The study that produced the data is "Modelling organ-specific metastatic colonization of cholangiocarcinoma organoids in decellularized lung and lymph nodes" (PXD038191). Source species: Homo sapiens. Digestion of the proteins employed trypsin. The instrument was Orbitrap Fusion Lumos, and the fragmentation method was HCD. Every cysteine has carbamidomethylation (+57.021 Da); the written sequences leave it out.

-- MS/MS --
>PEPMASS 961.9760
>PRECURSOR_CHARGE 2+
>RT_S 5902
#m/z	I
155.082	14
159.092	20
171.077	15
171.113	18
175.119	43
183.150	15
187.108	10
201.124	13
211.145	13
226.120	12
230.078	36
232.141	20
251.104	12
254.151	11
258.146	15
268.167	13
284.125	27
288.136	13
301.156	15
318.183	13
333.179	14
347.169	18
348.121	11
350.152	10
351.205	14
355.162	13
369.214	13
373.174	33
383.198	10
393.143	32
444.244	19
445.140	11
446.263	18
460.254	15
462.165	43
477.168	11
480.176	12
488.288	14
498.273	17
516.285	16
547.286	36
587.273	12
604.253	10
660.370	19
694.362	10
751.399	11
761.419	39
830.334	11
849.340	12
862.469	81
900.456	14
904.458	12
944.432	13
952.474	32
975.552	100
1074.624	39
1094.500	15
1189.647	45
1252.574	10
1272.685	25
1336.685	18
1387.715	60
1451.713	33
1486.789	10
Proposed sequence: LGSDVDM(ox)DVLTTLSLGDR (confidence 0.99)
Chemical formula: C79H135N21O32S | Calculated mass: 1921.9303 Da | Precursor error: +3.7 ppm | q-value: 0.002 | From protein: Collagen alpha-2(VI) chain (COL6A2, P12110) | Protein's organism: Homo sapiens | Observed mass: 1921.937 Da | Cleavage: one end was not made by the enzyme
Peak identities: 975.552 (y9) | 862.469 (y8) | 1387.715 (y13-CH4SO) | 1189.647 (y11) | 175.119 (y1) | 761.419 (y7) | 1074.624 (y10) | 547.286 (y5) | 373.174 (b4) | 1451.713 (y13) | 1272.685 (y12-CH4SO) | 660.370 (y6) | 1336.685 (y12) | 347.169 (y3) | 171.113 (b2) | 258.146 (b3) | 460.254 (y4) | 355.162 (b4-H2O) | 201.124 (int(LS)) | 587.273 (b6) | 849.340 (b8) | 477.168 (int(DVDM(ox))) | 1486.789 (y14-CH4SO)